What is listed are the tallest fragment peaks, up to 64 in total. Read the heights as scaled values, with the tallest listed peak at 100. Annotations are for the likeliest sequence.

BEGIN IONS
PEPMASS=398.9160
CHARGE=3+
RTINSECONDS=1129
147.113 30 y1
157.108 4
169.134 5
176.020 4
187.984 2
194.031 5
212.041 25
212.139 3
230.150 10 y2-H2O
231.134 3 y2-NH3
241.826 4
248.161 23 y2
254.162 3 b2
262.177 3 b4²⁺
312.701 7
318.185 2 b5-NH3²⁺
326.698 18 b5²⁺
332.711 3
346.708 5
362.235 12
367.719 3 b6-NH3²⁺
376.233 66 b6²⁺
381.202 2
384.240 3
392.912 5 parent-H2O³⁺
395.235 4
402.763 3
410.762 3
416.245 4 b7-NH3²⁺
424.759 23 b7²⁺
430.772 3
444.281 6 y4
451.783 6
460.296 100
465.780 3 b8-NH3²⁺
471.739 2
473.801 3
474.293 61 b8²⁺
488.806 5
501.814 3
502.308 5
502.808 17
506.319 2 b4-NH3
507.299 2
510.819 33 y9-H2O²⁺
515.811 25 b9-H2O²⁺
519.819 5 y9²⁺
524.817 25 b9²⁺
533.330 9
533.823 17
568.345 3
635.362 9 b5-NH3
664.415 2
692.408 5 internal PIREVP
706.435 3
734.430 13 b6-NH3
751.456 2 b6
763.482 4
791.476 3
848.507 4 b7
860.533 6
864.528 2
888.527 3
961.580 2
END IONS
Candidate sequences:
  RPIREVPVTK, probability 99%
Molecular formula: C53H95N17O14
Precursor error: +1.4 ppm
Backbone bonds with an ion: 8 of 9
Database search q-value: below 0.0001
Neutral mass: 1193.726 Da
Order not fixed by the main ion series: I3-R4

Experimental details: Organisms in this study: Homo sapiens and Mus musculus. Experimental condition: genotype: JMJD5 wild type. Digestion enzyme: trypsin. Tandem mass spectra were obtained on Orbitrap Fusion Lumos by means of HCD fragmentation.